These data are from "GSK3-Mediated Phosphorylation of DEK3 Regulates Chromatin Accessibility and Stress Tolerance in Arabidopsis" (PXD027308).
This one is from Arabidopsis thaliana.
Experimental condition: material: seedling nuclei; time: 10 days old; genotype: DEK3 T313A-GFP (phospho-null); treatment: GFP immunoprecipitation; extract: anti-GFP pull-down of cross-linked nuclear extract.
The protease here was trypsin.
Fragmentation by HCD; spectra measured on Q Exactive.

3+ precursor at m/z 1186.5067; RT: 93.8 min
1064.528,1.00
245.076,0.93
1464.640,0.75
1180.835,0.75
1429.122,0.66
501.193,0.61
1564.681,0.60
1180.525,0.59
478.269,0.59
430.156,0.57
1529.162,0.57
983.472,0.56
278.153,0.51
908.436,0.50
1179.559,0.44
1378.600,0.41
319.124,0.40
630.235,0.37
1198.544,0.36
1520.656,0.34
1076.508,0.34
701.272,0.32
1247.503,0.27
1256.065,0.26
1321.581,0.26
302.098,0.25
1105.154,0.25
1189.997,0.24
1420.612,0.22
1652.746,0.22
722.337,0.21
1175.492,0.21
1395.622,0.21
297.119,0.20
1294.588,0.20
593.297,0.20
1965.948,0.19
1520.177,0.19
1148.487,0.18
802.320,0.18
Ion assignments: 278.153 (y2 +MK), 478.269 (y4 +TV), 593.297 (y5 +D), 722.337 (y6 +E), 908.436 (y8 +SV), 1064.528 (y10 +GV), 1179.559 (y11 +D), 1294.588 (y12 +D), 1395.622 (y13 +T), 1652.746 (y15 +EQ), 1965.948 (y18 +GKK), 983.472 (y18(2+)), 1076.508 (y20(2+) +AD), 1198.544 (y22(2+) +ED), 1256.065 (y23(2+) +D), 1321.581 (y24(2+) +M), 1378.600 (y25(2+) +N), 1429.122 (y26(2+) +T), 1464.640 (y27(2+) +A), 1529.162 (y28(2+) +E), 1564.681 (y29(2+) +A), 1105.154 (y31(3+) +GQ), 245.076 (b2 +DE), 302.098 (b3 +G), 430.156 (b4 +Q), 501.193 (b5 +A), 630.235 (b6 +E), 701.272 (b7 +A), 802.320 (b8 +T), 1189.997 (b22(2+)), 1247.503 (b23(2+) +D), 1420.612 (y26-NH3(2+)), 1520.177 (y28-H2O(2+)), 1520.656 (y28-NH3(2+)), 1180.835 (precursor-NH3(3+))
Suggested sequence: DEGQAEATNMDEDADGKKEQTDDGVSVEDTVMK, 99%
Precursor mass error: +1.2 ppm
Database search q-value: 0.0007
Order not shown by the fragments: D1-E2, E12-D13, A14-D15, G16-K18, E19-Q20, G24-V25, S26-V27, T30-V31, M32-K33